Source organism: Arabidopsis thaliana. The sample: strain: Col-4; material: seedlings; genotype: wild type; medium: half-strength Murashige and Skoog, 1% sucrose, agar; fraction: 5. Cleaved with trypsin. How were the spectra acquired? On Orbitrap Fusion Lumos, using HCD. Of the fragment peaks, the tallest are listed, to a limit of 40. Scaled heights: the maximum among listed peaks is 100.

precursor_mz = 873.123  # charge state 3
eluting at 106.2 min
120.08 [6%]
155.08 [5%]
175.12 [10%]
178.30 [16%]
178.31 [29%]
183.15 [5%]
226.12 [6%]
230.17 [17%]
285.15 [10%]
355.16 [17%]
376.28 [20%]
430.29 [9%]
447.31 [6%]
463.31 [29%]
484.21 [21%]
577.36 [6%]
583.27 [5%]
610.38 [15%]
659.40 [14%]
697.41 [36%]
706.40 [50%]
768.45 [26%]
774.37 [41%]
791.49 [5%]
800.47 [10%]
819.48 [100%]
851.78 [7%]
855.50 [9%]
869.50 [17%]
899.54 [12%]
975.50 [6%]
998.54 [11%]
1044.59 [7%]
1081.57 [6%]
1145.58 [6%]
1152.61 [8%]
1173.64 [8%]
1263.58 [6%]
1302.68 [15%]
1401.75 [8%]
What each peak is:
ion	m/z
immonium F	120.08
internal PG	155.08
internal PGA	226.12
intact tag	230.17
internal PGAE	355.16
y_1	376.28
b_2	430.29
y_2	463.31
internal PGAEE	484.21
b_3	577.36
internal PGAEEV	583.27
y_3	610.38
y_4	697.41
b_4	706.40
y_5	768.45
a_5	791.49
b_5	819.48
y_6	869.50
y_7	998.54
b_8	1044.59
y_8-CH4SO	1081.57
y_8	1145.58
y_9-CH4SO	1152.61
b_9	1173.64
b_10	1302.68
b_11	1401.75
Best candidate: (+229.16)-SIFEIPGAEEVAM(+15.99)ETASFSK(+229.16) (confidence 0.99)
Mods: a TMT 6/10/11-plex tag on the N-terminus, oxidation on M13 and a TMT 6/10/11-plex tag on K20 | Calculated monoisotopic mass: 2616.3399 Da | Explained intensity: 72% | Organism: Arabidopsis thaliana | Residues whose order the peaks leave open: S1-I2, P6-A8